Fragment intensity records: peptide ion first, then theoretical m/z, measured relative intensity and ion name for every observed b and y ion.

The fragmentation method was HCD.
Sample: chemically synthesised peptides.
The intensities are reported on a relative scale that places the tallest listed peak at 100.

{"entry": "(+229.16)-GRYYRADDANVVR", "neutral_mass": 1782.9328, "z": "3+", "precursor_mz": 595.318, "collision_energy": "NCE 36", "productMz": [175.119, 558.336, 613.809, 556.296, 706.349, 805.418, 673.363, 755.884, 463.264, 859.427, 788.390, 649.328, 498.782, 274.187, 671.331, 749.381], "height": [100, 85, 81, 80, 57, 50, 42, 39, 17, 15, 10, 8, 7, 6, 6, 6], "annotation": ["y1", "y5", "b8++", "b7++", "b10++", "b12++", "y6", "b11++", "b5++", "y8", "y7", "b9++", "b6++", "y2", "y11++", "y12++"]}

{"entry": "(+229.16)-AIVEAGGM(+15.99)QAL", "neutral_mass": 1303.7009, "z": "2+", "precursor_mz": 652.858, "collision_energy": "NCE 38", "productMz": [827.482, 642.402, 713.440, 513.360, 770.461, 414.291, 974.518, 301.207, 132.102, 203.139, 331.198, 1102.576], "height": [100, 66, 38, 32, 29, 23, 16, 14, 11, 6, 2, 1], "annotation": ["b7", "b4", "b5", "b3", "b6", "b2", "b8", "b1", "y1", "y2", "y3", "b9"]}

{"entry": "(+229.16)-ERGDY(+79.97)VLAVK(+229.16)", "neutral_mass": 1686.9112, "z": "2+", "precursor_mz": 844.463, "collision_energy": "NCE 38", "productMz": [376.276, 475.344, 687.362, 515.314, 546.381, 359.213, 665.360, 659.465, 1173.612, 1213.582, 571.776, 1312.650, 465.700, 515.234, 572.335, 607.294, 758.534, 1029.460, 1116.590, 1142.544, 930.392], "height": [100, 31, 28, 20, 19, 10, 10, 9, 6, 5, 4, 4, 3, 3, 3, 3, 3, 3, 3, 3, 2], "annotation": ["y1", "y2", "b4", "b2", "y3", "b1", "y9++", "y4", "y8", "b8", "b7++", "b9", "b5++", "b6++", "b3", "b8++", "y5", "b6", "y7", "b7", "b5"]}

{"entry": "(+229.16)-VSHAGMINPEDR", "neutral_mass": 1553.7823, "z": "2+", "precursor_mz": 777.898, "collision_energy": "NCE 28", "productMz": [175.119, 329.239, 1226.558, 1380.678, 290.146, 1039.556, 931.430, 1002.467, 416.271, 624.367, 553.330, 1139.526, 516.241, 1265.651, 812.429, 925.513, 630.284, 520.281, 613.783, 690.843, 570.267, 681.388, 743.368, 406.718, 633.329], "height": [100, 67, 55, 54, 52, 36, 33, 30, 29, 28, 27, 25, 24, 22, 18, 18, 13, 11, 11, 9, 8, 8, 8, 4, 4], "annotation": ["y1", "b1", "y11", "b11", "y2", "b8", "y8", "y9", "b2", "b4", "b3", "y10", "y4", "b10", "b6", "b7", "y5", "b8++", "y11++", "b11++", "y10++", "b5", "y6", "b6++", "b10++"]}

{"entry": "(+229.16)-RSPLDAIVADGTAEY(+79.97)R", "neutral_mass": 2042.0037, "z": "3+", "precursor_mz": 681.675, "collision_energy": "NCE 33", "productMz": [399.737, 491.798, 541.332, 634.364, 435.256, 776.297, 962.362, 576.851, 891.324, 1061.430, 418.149, 618.228, 1245.551, 982.588, 662.875, 869.504, 175.119, 798.467, 813.438, 713.399, 719.276, 547.191, 748.917, 1081.657, 342.224, 531.219, 193.639, 237.155, 386.271, 446.166, 481.684, 934.953, 1174.514], "height": [100, 74, 63, 47, 36, 33, 32, 28, 23, 16, 14, 11, 11, 10, 9, 9, 7, 7, 7, 6, 6, 4, 3, 3, 2, 2, 1, 1, 1, 1, 1, 1, 1], "annotation": ["b5++", "b7++", "b8++", "b10++", "b6++", "y6", "y8", "b9++", "y7", "y9", "y2", "y4", "y11", "b7", "b11++", "b6", "y1", "b5", "b14++", "b12++", "y5", "y3", "b13++", "b8", "b4++", "y9++", "b1++", "b2++", "b1", "y7++", "y8++", "b15++", "y10"]}

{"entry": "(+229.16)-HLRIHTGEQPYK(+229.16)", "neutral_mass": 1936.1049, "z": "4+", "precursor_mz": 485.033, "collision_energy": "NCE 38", "productMz": [376.276, 587.338, 539.339, 636.392, 651.356, 443.782, 318.700, 522.817, 391.895, 434.573, 348.880, 494.306, 367.229, 480.313, 329.873, 296.191, 749.498], "height": [100, 91, 69, 57, 46, 30, 28, 22, 14, 10, 9, 8, 5, 4, 3, 2, 2], "annotation": ["y1", "b8++", "y2", "y3", "y9++", "b5++", "y3++", "b7++", "b8+++", "y9+++", "b7+++", "b6++", "b1", "b2", "b6+++", "b5+++", "b4"]}

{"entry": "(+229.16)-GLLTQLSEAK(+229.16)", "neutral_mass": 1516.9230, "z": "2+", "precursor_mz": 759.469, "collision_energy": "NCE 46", "productMz": [400.276, 287.192, 513.360, 742.466, 376.276, 614.407, 447.313, 663.387, 576.355, 776.472, 855.550, 942.582, 1005.578, 904.530, 1071.625], "height": [100, 98, 55, 31, 30, 29, 28, 17, 8, 8, 6, 5, 4, 2, 2], "annotation": ["b2", "b1", "b3", "b5", "y1", "b4", "y2", "y4", "y3", "y5", "b6", "b7", "y7", "y6", "b8"]}

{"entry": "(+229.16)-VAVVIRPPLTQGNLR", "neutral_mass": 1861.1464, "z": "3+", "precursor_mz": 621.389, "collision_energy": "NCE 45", "productMz": [499.344, 400.276, 598.413, 175.119, 995.563, 329.239, 898.510, 688.374, 434.303, 711.497, 801.458, 459.267, 587.326, 288.203, 498.285, 587.897, 638.421, 730.961, 702.450, 767.465, 787.983, 449.759, 482.829, 402.246, 576.336, 731.946, 867.598], "height": [100, 71, 66, 59, 54, 35, 27, 19, 14, 13, 10, 9, 9, 8, 7, 6, 5, 5, 4, 4, 4, 3, 3, 2, 2, 2, 1], "annotation": ["b3", "b2", "b4", "y1", "y9", "b1", "y8", "y6", "b6++", "b5", "y7", "y4", "y5", "y2", "y9++", "b9++", "b10++", "b12++", "b11++", "y14++", "b13++", "y8++", "b7++", "y3", "y10++", "y13++", "b6"]}

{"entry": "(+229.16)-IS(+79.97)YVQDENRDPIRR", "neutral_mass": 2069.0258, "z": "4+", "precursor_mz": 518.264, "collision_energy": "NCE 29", "productMz": [271.182, 765.345, 175.119, 649.832, 585.802, 352.528, 433.557, 520.934, 528.289, 309.514, 343.254, 466.580, 510.253, 541.357, 772.384], "height": [100, 19, 6, 5, 4, 3, 2, 2, 2, 1, 1, 1, 1, 1, 1], "annotation": ["y4++", "b10++", "y1", "y10++", "y9++", "y8+++", "y10+++", "y12+++", "y8++", "y7+++", "b1", "y11+++", "b2", "y4", "b4"]}

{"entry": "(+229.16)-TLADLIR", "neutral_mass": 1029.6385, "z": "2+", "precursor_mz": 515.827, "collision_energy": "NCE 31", "productMz": [630.366, 401.287, 743.450, 175.119, 856.534, 700.435, 331.218, 587.351, 444.302, 288.203], "height": [100, 76, 47, 45, 21, 9, 7, 5, 4, 1], "annotation": ["b4", "y3", "b5", "y1", "b6", "y6", "b1", "y5", "b2", "y2"]}

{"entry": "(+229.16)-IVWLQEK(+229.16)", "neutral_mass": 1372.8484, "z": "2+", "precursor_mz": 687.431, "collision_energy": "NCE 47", "productMz": [343.254, 442.323, 376.276, 628.402, 505.318, 633.377, 746.461, 741.486, 932.540, 869.545], "height": [100, 58, 29, 18, 14, 12, 10, 5, 3, 2], "annotation": ["b1", "b2", "y1", "b3", "y2", "y3", "y4", "b4", "y5", "b5"]}

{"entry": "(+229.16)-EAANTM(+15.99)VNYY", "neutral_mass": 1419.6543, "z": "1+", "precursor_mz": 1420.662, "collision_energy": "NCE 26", "productMz": [1239.588, 962.481, 1076.524, 863.413, 716.378, 615.330, 501.287, 430.250, 359.213, 1062.456], "height": [100, 94, 76, 68, 63, 47, 33, 20, 14, 5], "annotation": ["b9", "b7", "b8", "b6", "b5", "b4", "b3", "b2", "b1", "y9"]}